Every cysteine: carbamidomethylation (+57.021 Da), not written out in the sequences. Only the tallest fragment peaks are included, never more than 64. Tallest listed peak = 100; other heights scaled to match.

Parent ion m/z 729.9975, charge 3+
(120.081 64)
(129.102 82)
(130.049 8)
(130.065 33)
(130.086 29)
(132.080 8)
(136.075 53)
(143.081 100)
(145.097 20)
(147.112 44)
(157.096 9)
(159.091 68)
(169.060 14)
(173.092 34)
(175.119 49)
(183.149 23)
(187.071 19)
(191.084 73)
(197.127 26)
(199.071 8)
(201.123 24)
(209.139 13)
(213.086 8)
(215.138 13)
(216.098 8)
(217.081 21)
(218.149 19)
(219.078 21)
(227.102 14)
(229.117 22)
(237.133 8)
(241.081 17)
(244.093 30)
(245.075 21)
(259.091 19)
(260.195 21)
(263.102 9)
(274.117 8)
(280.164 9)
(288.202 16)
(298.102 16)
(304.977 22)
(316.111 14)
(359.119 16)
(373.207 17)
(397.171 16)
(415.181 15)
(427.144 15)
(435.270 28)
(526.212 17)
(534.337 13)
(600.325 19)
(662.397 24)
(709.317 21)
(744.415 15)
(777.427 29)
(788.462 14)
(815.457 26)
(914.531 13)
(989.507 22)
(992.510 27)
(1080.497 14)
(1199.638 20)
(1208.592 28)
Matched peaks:
175.119 → y1
288.202 → y2
435.270 → y3
534.337 → y4
662.397 → y5
777.427 → y6
992.510 → y8
1208.592 → y10
187.071 → b2
316.111 → b3
169.060 → b2-H2O
298.102 → b3-H2O
427.144 → b4-H2O
526.212 → b5-H2O
415.181 → int GEEV
120.081 → imm(F)
136.075 → imm(Y)
159.091 → imm(W)
Suggested sequence: EGEEVYSWSESQDQVFLR
Confidence in the match: high, 99%
Modifications: none | Chemical formula: C96H138N24O35 | Calculated mass: 2186.9756 Da | Precursor mass error: -2.3 ppm | Bond coverage: 10 of 17 | Stretches of unproven order: E1-G2, E4-W8, S9-E10, S11-Q12

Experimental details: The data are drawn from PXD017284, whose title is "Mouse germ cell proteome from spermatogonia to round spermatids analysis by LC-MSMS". Species sampled: Mus musculus. Peptides were generated by digestion with trypsin. Tandem mass spectra were obtained on Q Exactive HF by means of HCD fragmentation.